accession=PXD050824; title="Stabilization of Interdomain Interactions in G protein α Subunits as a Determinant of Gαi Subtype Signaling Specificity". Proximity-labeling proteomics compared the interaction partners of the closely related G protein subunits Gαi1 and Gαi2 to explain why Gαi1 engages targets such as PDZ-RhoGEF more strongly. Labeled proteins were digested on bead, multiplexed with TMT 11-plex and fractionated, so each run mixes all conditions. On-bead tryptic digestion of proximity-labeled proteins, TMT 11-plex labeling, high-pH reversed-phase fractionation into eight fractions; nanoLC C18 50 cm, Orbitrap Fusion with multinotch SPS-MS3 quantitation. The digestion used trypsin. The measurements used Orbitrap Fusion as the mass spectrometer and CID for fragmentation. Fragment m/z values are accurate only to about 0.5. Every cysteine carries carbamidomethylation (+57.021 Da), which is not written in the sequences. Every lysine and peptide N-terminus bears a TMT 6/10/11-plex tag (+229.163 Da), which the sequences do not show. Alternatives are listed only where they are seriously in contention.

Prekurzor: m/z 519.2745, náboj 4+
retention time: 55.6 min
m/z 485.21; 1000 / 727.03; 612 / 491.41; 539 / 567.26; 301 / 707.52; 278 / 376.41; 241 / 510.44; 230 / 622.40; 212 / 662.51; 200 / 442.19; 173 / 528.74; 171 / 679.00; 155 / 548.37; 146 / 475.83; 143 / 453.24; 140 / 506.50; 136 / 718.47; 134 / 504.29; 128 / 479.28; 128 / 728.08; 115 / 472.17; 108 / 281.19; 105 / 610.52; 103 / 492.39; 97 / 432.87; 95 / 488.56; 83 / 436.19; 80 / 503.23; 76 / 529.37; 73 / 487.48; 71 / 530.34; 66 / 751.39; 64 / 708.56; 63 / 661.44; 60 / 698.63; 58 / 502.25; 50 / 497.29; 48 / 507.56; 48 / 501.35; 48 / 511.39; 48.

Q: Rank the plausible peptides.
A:
1) SSGSLGHRPSQEMDK | 99%

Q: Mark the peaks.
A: 491.41 is y2 +DK | 622.40 is y3 +M | 751.39 is y4 +E | 610.52 is y8^2 | 679.00 is y9^2 +H | 453.24 is y9^3 | 707.52 is y10^2 +G | 548.37 is b4 | 661.44 is b5 +L | 718.47 is b6 +G | 506.50 is b8^2 +HR | 662.51 is b11^2 +PSQ | 727.03 is b12^2 +E | 485.21 is b12^3 | 567.26 is b14^3 +MD | 492.39 is y2 isotope